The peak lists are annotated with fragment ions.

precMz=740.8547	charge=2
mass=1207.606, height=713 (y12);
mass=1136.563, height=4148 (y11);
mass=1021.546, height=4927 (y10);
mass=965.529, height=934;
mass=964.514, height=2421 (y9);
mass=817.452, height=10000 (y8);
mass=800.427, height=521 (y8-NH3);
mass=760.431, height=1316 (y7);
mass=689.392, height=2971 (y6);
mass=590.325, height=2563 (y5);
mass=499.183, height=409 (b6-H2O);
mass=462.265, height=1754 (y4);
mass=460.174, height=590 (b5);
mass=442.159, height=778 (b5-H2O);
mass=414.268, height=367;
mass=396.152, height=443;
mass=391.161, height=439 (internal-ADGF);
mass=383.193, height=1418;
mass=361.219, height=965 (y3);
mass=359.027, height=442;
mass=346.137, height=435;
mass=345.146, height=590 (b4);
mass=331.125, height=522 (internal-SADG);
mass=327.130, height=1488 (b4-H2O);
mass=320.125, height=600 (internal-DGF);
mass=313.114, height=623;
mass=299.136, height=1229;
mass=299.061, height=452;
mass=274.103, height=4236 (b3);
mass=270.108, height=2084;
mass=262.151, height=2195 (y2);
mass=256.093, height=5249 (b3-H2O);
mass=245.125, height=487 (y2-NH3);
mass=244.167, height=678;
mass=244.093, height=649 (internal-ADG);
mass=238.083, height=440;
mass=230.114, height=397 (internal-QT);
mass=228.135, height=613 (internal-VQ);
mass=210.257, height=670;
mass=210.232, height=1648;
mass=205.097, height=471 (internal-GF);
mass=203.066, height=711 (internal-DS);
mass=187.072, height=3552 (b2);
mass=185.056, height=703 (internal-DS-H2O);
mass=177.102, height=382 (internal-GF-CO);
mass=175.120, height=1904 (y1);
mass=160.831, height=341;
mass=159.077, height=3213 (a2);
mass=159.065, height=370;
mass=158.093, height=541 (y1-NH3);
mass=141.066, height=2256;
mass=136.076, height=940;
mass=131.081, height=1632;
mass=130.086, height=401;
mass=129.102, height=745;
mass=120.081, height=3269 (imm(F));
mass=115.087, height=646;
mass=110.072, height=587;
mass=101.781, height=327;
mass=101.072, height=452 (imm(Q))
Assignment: ADSADGFGAVQTVSR
Estimated probability: 0.99
Modified residues: none | Molecular formula: C61H97N19O24 | Theoretical neutral mass: 1479.6954 Da | Mass error: -0.4 ppm | Backbone bonds with an ion: 13 of 14 | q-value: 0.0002 | Taxon: Cupriavidus necator | Precursor neutral mass: 1479.695 Da

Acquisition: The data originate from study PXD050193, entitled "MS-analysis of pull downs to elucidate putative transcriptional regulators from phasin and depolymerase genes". The sample comes from Cupriavidus necator H16. The protease used was trypsin. The instrument was Q Exactive HF. Fragment peaks have been charge-reduced to 1+ wherever their charge could be determined.